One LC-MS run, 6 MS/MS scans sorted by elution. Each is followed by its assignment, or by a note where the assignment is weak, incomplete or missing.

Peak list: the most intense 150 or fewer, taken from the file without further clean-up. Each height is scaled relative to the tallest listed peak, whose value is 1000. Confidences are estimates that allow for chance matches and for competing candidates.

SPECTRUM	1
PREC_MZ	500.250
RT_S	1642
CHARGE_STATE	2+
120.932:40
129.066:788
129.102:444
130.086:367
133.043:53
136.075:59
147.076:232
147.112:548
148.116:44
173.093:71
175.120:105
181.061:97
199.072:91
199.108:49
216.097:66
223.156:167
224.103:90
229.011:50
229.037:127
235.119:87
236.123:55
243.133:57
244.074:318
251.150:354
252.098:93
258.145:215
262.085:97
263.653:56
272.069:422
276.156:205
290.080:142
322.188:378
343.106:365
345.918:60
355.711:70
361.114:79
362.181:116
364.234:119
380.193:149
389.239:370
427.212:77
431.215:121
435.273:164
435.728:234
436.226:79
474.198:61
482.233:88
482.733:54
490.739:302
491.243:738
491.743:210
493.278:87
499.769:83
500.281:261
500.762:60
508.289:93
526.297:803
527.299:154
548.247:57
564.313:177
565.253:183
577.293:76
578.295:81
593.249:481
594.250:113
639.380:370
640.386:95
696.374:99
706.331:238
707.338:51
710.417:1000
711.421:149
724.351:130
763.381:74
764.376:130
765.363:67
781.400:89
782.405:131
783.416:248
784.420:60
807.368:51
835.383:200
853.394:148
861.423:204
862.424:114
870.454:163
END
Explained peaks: y1+ 147.112 | y2+ 276.156 | y3+ 389.239 | y4+ 526.297 | y4++ 263.653 | y5+ 639.380 | y6+ 710.417 | y6++ 355.711 | y7+ 870.454 | y7++ 435.728 | b2+ 290.080 | b3+ 361.114 | b4+ 474.198 | b6+ 724.351 | b7+ 853.394 | y1-H2O+ 129.102 | y1-NH3+ 130.086 | y2-H2O+ 258.145 | y4-H2O+ 508.289 | y7-NH3++ 427.212 | b2-H2O+ 272.069 | b3-H2O+ 343.106 | b5-H2O+ 593.249 | b6-H2O+ 706.331 | b7-H2O+ 835.383 | a2+ 262.085 | prec-H2O++ 491.243 | internal LH-CO 223.156 | internal LE 243.133 | internal LH 251.150 | internal ALH 322.188 | internal HLE-H2O 362.181 | internal LHL 364.234 | internal HLE 380.193 | internal ALHL 435.273 | internal LHLE 493.278 | immonium C(cam) 133.043 | y1+ M+1 148.116 | y7++ M+1 436.226 | prec-H2O++ M+1 491.743 | y4+ M+1 527.299 | b5-H2O+ M+1 594.250 | y5+ M+1 640.386 | b6-H2O+ M+1 707.338 | y6+ M+1 711.421
Candidates:
1. EC[+57.0215]ALHLEK, very strong, 99%
Bonds covered: 7 of 7
Neutral mass: 998.485 Da
Termini: one end was not made by the enzyme

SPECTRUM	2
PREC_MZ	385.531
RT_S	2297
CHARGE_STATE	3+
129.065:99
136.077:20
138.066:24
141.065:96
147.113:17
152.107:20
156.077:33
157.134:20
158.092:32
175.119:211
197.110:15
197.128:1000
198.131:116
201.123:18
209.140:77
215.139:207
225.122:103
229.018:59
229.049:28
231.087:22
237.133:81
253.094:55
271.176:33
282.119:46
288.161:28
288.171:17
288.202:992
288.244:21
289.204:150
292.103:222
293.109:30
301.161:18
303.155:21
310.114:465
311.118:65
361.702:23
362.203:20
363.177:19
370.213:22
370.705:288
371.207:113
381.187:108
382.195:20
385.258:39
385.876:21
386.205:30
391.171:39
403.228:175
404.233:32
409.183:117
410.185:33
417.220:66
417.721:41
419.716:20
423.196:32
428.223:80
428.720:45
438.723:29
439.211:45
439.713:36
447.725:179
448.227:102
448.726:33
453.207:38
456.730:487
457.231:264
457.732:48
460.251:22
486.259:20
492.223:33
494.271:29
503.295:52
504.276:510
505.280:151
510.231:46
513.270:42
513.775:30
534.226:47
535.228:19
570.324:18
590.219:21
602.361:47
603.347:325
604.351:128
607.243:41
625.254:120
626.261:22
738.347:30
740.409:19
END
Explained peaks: y1+ 175.119 | y2+ 288.202 | y3+ 403.228 | y4+ 504.276 | y5+ 603.347 | y6+ 740.409 | y6++ 370.705 | y7++ 428.223 | y8++ 456.730 | y9++ 513.270 | y1-NH3+ 158.092 | y2-NH3+ 271.176 | y6-H2O++ 361.702 | y8-H2O++ 447.725 | b2-H2O+ 225.122 | b5-H2O+ 534.226 | a2+ 215.139 | internal VT 201.123 | internal HV-CO 209.140 | internal HV 237.133 | internal DH 253.094 | internal GDH 310.114 | internal GDHV 409.183 | internal LGDH 423.196 | internal DHVT 453.207 | y2+ M+1 289.204 | internal GDH M+1 311.118 | y6-H2O++ M+1 362.203 | y6++ M+1 371.207 | y3+ M+1 404.233 | internal GDHV M+1 410.185 | y7++ M+1 428.720 | y8-H2O++ M+1 448.227 | y8-H2O++ M+2 448.726 | y8++ M+1 457.231 | y8++ M+2 457.732 | y4+ M+1 505.280 | y9++ M+1 513.775 | b5-H2O+ M+1 535.228 | y5+ M+1 604.351
Candidates:
1. ELGDHVTN[+0.9840]LR, very strong, 99%
Bonds covered: 9 of 9
Neutral mass: 1153.571 Da

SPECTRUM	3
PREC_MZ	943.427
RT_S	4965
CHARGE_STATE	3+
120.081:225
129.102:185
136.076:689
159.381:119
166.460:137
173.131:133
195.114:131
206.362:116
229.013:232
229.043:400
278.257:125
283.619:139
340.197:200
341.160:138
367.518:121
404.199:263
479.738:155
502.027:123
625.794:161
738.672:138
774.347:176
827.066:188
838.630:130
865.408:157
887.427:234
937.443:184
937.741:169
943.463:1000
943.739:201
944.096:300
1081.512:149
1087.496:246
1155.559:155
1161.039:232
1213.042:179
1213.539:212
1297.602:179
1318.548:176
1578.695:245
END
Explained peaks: y12+ 1318.548 | y14+ 1578.695 | y22++ 1213.042 | b4+ 404.199 | b8+ 774.347 | b9+ 887.427 | b10++ 479.738 | b11+ 1087.496 | b12++ 625.794 | b24++ 1297.602 | b4-CH4SO+ 340.197 | b17-NH3++ 937.443 | prec-NH3+++ 937.741 | immonium F 120.081 | immonium Y 136.076 | y22++ M+1 1213.539
Candidates:
1. KM[+15.9949]GAPESGLAEYLFDKHTLGDSDN[+0.9840]ES, moderate, 70%
2. something unlisted, very weak, 30%
Neutral mass: 2827.259 Da

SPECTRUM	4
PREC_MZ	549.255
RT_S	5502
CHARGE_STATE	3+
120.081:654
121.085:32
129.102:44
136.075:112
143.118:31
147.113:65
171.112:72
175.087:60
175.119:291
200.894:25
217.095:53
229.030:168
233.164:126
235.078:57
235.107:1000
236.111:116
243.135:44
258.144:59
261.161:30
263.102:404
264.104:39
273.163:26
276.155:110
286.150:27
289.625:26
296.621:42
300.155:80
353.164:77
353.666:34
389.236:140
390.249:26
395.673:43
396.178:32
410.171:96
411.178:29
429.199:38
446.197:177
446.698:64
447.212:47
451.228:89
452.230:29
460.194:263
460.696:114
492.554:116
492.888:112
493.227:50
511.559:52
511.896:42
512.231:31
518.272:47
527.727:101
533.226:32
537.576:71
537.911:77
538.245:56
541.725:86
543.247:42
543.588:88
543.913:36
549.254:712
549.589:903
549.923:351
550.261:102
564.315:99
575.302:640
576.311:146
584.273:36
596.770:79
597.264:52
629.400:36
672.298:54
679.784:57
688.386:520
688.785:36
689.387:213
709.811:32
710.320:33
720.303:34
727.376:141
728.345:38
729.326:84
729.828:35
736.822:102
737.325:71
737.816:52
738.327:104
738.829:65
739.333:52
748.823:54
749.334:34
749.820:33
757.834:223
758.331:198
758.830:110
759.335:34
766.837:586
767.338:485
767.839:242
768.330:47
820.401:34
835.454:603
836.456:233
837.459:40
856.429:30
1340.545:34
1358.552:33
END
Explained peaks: y1+ 175.119 | y3+ 451.228 | y4+ 564.315 | y5+ 727.376 | y12++ 709.811 | y13++ 738.327 | y13+++ 492.554 | y14++ 766.837 | y14+++ 511.559 | b2+ 171.112 | y2-H2O+ 286.150 | y13-H2O++ 729.326 | y14-H2O++ 757.834 | a2+ 143.118 | prec-H2O+++ 543.247 | prec+++ 549.254 | internal LGE 300.155 | immonium F 120.081 | immonium Y 136.075 | immonium F M+1 121.085 | y3+ M+1 452.230 | y13+++ M+1 492.888 | y13+++ M+2 493.227 | y14+++ M+1 511.896 | y14+++ M+2 512.231 | prec+++ M+1 549.589 | prec+++ M+2 549.923 | prec+++ M+3 550.261 | y13-H2O++ M+1 729.828 | y13++ M+1 738.829 | y13++ M+2 739.333 | y14-H2O++ M+1 758.331 | y14-H2O++ M+2 758.830 | y14-H2O++ M+3 759.335 | y14++ M+1 767.338 | y14++ M+2 767.839
Candidates:
1. LGGPEAGLGEYLFER + a calcium ion in place of two protons (+37.947 Da) (site open), strong, 90%
Neutral mass: 1644.743 Da

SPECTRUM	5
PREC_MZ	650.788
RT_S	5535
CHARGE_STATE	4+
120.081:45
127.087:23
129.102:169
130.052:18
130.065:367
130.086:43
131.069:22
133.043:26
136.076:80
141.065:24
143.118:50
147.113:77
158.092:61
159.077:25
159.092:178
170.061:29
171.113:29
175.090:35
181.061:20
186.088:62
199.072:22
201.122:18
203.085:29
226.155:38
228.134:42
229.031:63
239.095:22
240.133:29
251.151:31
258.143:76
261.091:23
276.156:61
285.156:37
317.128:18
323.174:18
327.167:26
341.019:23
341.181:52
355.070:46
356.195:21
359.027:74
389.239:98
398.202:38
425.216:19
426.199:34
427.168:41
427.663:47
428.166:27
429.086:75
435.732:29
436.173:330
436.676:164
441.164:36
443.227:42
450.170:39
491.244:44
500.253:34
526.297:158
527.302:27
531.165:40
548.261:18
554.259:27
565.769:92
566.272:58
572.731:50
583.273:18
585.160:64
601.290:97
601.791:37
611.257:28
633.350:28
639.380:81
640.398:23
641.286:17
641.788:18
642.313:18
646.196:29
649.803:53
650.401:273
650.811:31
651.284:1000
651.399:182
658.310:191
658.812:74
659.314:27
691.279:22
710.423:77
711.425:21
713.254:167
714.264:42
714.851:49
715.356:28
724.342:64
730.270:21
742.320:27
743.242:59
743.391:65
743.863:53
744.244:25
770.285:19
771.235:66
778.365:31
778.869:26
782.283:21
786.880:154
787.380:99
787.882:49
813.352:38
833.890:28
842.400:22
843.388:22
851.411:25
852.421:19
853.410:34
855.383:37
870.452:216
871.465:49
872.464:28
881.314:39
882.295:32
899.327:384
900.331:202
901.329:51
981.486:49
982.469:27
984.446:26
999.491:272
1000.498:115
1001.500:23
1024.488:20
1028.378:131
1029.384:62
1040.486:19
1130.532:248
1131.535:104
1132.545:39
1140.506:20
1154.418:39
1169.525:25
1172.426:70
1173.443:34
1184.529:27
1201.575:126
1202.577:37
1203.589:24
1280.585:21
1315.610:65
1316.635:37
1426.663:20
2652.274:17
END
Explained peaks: y1+ 147.113 | y2+ 276.156 | y3+ 389.239 | y4+ 526.297 | y5+ 639.380 | y6+ 710.423 | y7+ 870.452 | y7++ 435.732 | y8+ 999.491 | y8++ 500.253 | y9+ 1130.532 | y9++ 565.769 | y10+ 1201.575 | y10++ 601.290 | y11+ 1315.610 | y11++ 658.310 | y12++ 714.851 | y14++ 786.880 | y15++ 851.411 | b2+ 226.155 | b3+ 341.181 | b6+ 713.254 | b7+ 899.327 | b7++ 450.170 | b8+ 1028.378 | b10+ 1172.426 | y1-H2O+ 129.102 | y1-NH3+ 130.086 | y2-H2O+ 258.143 | y7-NH3+ 853.410 | y8-H2O+ 981.486 | y8-NH3+ 982.469 | y8-H2O++ 491.244 | y10-NH3+ 1184.529 | y14-NH3++ 778.365 | y15-H2O++ 842.400 | b3-H2O+ 323.174 | b7-H2O+ 881.314 | b7-NH3+ 882.295 | b7-H2O++ 441.164 | b10-H2O+ 1154.418 | b12-H2O++ 691.279 | internal GL-CO 143.118 | internal NA-CO 158.092 | internal GL 171.113 | internal AM-CO 175.090 | internal NA 186.088 | internal AM 203.085 | internal LN 228.134 | internal LH 251.151 | internal ME 261.091 | internal GLN 285.156 | internal NAM 317.128 | internal GLNA 356.195 | internal PDC[+57.0215]D[-18.0106]D 585.160 | internal PDC[+57.0215]D[-18.0106]DW 771.235 | immonium C(cam) 133.043 | immonium W 159.092 | y4+ M+1 527.302 | y9++ M+1 566.272 | y10++ M+1 601.791 | y11++ M+1 658.812 | y11++ M+2 659.314 | y6+ M+1 711.425 | y12++ M+1 715.356 | y14-NH3++ M+1 778.869 | y14++ M+1 787.380 | y14++ M+2 787.882 | b7+ M+1 900.331 | b7+ M+2 901.329 | y8+ M+1 1000.498 | y8+ M+2 1001.500 | b8+ M+1 1029.384 | y9+ M+1 1131.535 | y9+ M+2 1132.545 | y10+ M+1 1202.577 | y10+ M+2 1203.589
Candidates:
1. KPDC[+57.0215]D[-18.0106]DWESGLNAMEC[+57.0215]ALHLEK, weak, 45%
2. KPDC[+57.0215]DD[-18.0106]WESGLNAMEC[+57.0215]ALHLEK, weak, 40%
3. KPD[-18.0106]C[+57.0215]DDWESGLNAMEC[+57.0215]ALHLEK, very weak, 5%
The fragments leave the site open.
Neutral mass: 2599.123 Da

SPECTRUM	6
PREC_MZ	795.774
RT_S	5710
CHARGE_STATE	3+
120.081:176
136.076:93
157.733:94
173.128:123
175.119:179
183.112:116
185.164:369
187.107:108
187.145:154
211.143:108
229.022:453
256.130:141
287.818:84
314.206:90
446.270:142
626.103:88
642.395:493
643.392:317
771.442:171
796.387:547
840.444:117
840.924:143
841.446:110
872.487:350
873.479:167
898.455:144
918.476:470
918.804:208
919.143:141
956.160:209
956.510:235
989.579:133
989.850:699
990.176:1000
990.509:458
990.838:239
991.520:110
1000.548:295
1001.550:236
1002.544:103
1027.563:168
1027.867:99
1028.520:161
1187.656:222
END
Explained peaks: y1+ 175.119 | y4+ 446.270 | y6+ 642.395 | y7+ 771.442 | y8+ 872.487 | y9+ 1000.548 | b2+ 187.107 | b3-H2O+ 256.130 | y9+ M+1 1001.550
Candidates:
1. VSSIAVQTVAEISVQTEPVGTIR at M+1, strong, 90%
Bonds covered: 7 of 22
Neutral mass: 2384.300 Da (M+1 peak)

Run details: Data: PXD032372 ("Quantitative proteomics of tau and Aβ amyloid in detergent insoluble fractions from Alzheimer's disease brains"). The specimen is from Homo sapiens. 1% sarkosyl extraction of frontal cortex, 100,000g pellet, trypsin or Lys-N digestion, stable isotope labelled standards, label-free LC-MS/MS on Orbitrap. Conditions of this sample: material: frontal cortex; clinical group: Alzheimer's disease. The enzyme used for digestion was trypsin. Spectra were recorded on Orbitrap Eclipse using HCD fragmentation.